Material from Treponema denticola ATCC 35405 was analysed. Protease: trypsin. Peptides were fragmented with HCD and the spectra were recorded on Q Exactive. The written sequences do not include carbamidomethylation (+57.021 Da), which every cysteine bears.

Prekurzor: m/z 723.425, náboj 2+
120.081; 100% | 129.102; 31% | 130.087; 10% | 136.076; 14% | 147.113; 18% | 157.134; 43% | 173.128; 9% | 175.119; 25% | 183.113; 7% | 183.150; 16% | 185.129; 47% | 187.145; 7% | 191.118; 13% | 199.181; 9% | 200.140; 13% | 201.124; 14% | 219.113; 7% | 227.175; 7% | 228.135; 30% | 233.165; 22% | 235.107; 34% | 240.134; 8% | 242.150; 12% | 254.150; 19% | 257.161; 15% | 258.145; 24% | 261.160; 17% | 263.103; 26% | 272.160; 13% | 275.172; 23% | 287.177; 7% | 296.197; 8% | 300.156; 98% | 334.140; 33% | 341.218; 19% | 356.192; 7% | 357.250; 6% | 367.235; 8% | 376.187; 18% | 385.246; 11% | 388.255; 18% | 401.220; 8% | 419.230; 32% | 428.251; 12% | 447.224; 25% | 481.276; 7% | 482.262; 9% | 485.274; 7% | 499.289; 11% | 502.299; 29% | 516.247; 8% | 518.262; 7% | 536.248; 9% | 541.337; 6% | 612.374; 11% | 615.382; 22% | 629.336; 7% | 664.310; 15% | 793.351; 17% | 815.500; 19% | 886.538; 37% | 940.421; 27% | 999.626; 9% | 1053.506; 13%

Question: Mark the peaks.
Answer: y1 +K 147.113, y2 +Q 275.172, y3 +I 388.255, y4 +N 502.299, y5 +L 615.382, y7 +SI 815.500, y8 +A 886.538, y9 +I 999.626, b2 +IA 185.129, b3 +D 300.156, b4 +F 447.224, y1-18 129.102, y1-17 130.087, y2-18 257.161, y2-17 258.145, y4-17 485.274, a2 157.134, a3 272.160, a4 419.230, internal SI-28 173.128, internal SI-18 183.113, internal IL-28 199.181, internal LN-28 200.140, internal SI 201.124, internal IL 227.175, internal LN 228.135, internal FI-28 233.165, internal DF-28 235.107, internal IQ 242.150, internal FI 261.160, internal DF 263.103, internal ADF 334.140, internal ILN 341.218, internal NIQ 356.192, internal DFI 376.187, internal IASI 385.246, internal SILN 428.251, imm F 120.081

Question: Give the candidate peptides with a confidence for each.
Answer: IADFIASILNIQK (prob. 99%)

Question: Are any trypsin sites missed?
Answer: Zero.

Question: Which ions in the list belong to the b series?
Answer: b2, b3 and b4.

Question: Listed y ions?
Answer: y1, y2, y3, y4, y5, y7, y8 and y9.